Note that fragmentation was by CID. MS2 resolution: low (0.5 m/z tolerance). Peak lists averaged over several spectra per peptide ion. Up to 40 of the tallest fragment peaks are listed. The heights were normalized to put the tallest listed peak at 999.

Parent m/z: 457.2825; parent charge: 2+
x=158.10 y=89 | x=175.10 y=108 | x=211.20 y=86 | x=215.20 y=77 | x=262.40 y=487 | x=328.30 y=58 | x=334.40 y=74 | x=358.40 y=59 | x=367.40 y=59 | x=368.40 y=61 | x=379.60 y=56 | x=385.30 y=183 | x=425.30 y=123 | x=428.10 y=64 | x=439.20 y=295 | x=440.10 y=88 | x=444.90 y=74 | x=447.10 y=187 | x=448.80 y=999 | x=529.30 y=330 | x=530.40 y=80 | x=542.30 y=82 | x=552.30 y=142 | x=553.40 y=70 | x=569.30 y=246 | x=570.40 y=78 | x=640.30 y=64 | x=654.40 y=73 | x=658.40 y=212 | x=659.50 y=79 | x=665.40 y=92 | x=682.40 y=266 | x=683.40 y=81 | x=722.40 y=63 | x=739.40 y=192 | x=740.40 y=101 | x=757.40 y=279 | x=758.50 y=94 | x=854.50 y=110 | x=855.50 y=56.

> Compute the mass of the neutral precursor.
In daltons, 912.550, from (m/z − 1.00728) × 2.

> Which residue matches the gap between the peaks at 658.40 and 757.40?
The two peaks differ by 99.00; this matches valine (V), residue mass 99.07.

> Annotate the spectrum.
| m/z | ion |
|---|---|
| 175.10 | y(1) |
| 529.30 | y(5) |
| 658.40 | y(6) |
| 757.40 | y(7) |
| 385.30 | b(3) |
| 569.30 | b(5) |
| 682.40 | b(6) |
| 739.40 | b(7) |
| 158.10 | y(1)-NH3 |
| 215.20 | y(2)-NH3 |
| 328.30 | y(3)-NH3 |
| 640.30 | y(6)-H2O |
| 439.20 | b(4)-NH3 |
| 552.30 | b(5)-NH3 |
| 665.40 | b(6)-NH3 |
| 722.40 | b(7)-NH3 |
| 654.40 | a(6) |
| 440.10 | b(4)-NH3 13C |
| 530.40 | y(5) 13C |
| 570.40 | b(5) 13C |
| 659.50 | y(6) 13C |
| 683.40 | b(6) 13C |
| 758.50 | y(7) 13C |

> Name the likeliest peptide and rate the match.
- RVEALIGR [confident, 99%]

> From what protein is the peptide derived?
mRNA export factor elf1 (elf1, O14134), residues 821 to 828.

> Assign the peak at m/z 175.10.
The peak at m/z 175.10 comes from y(1), that is, the last residue (R), charge 1+.

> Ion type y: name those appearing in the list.
y1, y5, y6 and y7.